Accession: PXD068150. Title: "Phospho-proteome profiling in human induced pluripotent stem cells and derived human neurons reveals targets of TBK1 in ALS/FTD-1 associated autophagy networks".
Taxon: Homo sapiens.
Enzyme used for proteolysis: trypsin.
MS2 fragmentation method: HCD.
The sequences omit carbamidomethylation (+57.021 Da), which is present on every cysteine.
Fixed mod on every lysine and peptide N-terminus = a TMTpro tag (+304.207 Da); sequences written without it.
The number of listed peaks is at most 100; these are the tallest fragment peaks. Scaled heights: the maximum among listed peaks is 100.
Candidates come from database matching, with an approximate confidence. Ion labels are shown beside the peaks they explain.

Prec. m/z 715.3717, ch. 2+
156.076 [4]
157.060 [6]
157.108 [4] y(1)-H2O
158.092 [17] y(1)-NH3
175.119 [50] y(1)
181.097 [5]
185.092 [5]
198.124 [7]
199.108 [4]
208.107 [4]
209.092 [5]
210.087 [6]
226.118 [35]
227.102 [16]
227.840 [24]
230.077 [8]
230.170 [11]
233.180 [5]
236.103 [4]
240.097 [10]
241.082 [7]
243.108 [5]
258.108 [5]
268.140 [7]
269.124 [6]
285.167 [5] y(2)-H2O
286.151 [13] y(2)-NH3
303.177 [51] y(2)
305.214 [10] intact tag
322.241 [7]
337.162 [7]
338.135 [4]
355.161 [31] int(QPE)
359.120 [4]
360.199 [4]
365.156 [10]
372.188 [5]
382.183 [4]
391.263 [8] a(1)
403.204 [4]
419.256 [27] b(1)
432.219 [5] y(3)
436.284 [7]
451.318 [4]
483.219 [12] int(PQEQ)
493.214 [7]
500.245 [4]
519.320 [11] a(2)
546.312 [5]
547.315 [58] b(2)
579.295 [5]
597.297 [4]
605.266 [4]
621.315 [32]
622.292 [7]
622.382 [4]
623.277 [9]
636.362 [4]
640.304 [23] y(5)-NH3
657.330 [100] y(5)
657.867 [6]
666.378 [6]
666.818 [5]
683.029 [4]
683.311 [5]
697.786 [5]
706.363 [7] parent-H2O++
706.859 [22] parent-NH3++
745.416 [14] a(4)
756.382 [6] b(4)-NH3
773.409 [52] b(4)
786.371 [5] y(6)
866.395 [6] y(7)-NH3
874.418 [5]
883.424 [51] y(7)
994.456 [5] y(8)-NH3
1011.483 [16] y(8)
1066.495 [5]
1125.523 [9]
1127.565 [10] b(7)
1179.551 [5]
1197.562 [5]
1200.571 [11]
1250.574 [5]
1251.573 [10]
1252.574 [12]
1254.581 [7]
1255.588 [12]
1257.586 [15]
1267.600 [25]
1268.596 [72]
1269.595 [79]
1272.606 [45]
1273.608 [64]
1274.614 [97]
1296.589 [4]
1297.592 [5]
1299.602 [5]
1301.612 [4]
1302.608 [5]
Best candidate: NQPEPQEQR (secure, 99%)
PTMs: only the fixed ones
Molecular formula: C53[13C]7H97N17[15N]2O21
Theoretical neutral mass: 1428.7282 Da
Mass error: +0.5 ppm
Bond coverage: 7 of 8
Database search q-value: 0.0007
Precursor neutral mass: 1428.729 Da